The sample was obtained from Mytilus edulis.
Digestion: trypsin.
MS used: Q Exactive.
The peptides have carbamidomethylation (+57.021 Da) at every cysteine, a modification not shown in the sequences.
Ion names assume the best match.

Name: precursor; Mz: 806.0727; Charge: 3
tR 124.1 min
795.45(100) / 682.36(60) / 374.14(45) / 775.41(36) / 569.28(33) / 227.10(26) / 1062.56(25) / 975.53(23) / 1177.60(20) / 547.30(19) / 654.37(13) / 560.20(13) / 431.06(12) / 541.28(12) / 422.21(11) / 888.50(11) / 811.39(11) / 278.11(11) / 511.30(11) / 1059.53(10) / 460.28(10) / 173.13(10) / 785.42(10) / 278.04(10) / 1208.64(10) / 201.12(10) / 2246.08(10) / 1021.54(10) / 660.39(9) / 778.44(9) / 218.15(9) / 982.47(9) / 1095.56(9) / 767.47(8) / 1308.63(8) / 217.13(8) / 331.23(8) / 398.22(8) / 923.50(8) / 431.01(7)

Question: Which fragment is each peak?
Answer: 218.15 -> y2 +AK, 331.23 -> y3 +L, 460.28 -> y4 +E, 547.30 -> y5 +S, 660.39 -> y6 +L, 775.41 -> y7 +D, 888.50 -> y8 +L, 975.53 -> y9 +S, 1062.56 -> y10 +S, 1177.60 -> y11 +D, 811.39 -> y15²⁺, 422.21 -> b4, 569.28 -> b5 +F, 682.36 -> b6 +I, 795.45 -> b7 +I, 1021.54 -> b9 +PE, 201.12 -> y2-NH3, 541.28 -> a5, 654.37 -> a6, 227.10 -> int PE, 374.14 -> int PEM(ox), 398.22 -> int IHF, 560.20 -> int PEM(ox)AD

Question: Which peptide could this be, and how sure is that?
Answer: NGIHFIIPEM(ox)ADSSLDLSELAK
Assignment confidence: near certain, 99%
Lower-ranked matches: nothing close

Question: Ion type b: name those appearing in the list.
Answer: b4, b5, b6, b7 and b9.

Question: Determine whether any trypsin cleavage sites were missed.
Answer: No.

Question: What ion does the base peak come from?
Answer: The ion b7 accounts for m/z 795.45: the first 7 residues (NGIHFII), charge 1+.